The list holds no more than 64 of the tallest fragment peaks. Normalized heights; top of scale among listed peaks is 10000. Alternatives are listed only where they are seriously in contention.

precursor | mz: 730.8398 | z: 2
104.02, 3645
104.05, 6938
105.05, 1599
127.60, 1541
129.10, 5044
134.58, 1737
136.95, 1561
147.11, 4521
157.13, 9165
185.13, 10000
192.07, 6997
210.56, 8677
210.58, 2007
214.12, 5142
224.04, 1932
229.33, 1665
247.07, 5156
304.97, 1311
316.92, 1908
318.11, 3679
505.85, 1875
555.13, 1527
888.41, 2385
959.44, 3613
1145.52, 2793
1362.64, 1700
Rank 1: LAMDAASSE(+14.02)FYNK
Confidence: 35%
Other possibilities: n/a
Matched peaks:
* 104.05 = imm(M)
* 129.10 = y1-H2O
* 147.11 = y1
* 157.13 = a2
* 185.13 = b2
* 247.07 = MD internal
* 318.11 = AMD internal
* 888.41 = y7
* 959.44 = y8
* 1145.52 = y10

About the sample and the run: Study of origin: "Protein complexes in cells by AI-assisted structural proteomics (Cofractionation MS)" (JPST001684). The sample was taken from Bacillus subtilis subsp. subtilis str. 168. Sample details: strain: 168. Digestion of the proteins employed trypsin. The spectra were recorded on Q Exactive.